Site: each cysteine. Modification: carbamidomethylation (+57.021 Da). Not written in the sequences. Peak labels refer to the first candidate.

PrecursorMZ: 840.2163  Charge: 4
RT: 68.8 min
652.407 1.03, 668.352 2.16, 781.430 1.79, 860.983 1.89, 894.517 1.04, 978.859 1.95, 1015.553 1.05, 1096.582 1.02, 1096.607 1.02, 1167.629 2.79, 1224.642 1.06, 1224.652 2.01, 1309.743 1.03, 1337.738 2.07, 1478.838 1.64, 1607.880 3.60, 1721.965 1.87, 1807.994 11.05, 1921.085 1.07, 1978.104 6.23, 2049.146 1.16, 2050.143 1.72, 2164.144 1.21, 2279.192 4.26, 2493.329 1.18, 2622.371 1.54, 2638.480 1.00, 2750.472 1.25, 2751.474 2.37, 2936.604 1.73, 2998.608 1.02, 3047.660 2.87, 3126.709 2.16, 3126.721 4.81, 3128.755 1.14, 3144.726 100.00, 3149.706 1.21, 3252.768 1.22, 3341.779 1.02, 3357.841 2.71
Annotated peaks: y29 (3144.726) | y16 (1807.994) | y18 (1978.104) | y21 (2279.192) | y14 (1607.880) | y28 (3047.660) | prec (3357.841) | y25 M+1 (2751.474) | y6 (668.352) | y29-H2O (3126.709) | y27³⁺ (978.859) | y15²⁺ (860.983) | y7 (781.430) | y19 M+1 (2050.143) | y13 (1478.838) | y24 (2622.371) | y25 (2750.472) | y20 (2164.144) | y23 (2493.329) | y19 (2049.146) | y17 (1921.085) | y8 (894.517) | int. PIAIKE (652.407)
Candidates: {"NVPIAIKETIDDAGLSIEDIDKILIHQANAK": 0.99}
Modifications: none
Molecular formula: C148H249N39O49
Monoisotopic mass: 3356.8191 Da
Precursor mass error: +5.0 ppm
Share of listed intensity explained: 85%
Cleavages seen: 18 of 30
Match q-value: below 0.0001
Protein: Ketoacyl-ACP synthase III (D1632_08965, A0A3M7LAC9)
Taxon: Chryseobacterium nematophagum
Precursor neutral mass: 3356.836 Da

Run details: The biological source of the sample is Chryseobacterium nematophagum. Sample conditions: material: culture supernatant (secreted proteins); time: overnight culture; extract: TCA precipitation. Digested with trypsin. Instrument | timsTOF HT.